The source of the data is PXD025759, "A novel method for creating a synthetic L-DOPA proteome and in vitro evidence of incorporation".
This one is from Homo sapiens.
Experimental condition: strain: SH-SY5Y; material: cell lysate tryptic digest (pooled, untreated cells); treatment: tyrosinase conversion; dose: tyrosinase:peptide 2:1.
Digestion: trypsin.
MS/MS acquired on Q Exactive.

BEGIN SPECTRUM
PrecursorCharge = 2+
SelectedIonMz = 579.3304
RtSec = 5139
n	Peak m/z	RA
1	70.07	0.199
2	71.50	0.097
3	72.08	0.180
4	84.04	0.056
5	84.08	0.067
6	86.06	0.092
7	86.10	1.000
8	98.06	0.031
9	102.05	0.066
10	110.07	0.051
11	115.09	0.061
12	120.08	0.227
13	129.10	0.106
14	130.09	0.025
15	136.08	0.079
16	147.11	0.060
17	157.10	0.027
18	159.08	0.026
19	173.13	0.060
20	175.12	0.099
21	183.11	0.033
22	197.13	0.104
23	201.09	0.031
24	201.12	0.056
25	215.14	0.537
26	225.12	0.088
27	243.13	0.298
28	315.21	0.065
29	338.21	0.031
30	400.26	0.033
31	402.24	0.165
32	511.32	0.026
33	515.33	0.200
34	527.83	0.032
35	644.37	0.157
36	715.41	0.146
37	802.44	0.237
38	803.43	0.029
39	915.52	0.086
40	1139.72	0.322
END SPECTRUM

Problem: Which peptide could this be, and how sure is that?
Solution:
1) ELLSAELGGLR 0.99

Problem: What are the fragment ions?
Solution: 84.04 Imm-E-H2O, 86.10 Imm-L/I, 102.05 a1+, 159.08 internal SA, 173.13 internal LS-CO, 175.12 y1+, 183.11 internal LS-H2O, 201.09 internal AE, 201.12 internal LS, 215.14 a2+, 225.12 b2-H2O+, 243.13 b2+, 338.21 b3-H2O+, 402.24 y4+, 515.33 y5+, 644.37 y6+, 715.41 y7+, 802.44 y8+, 915.52 y9+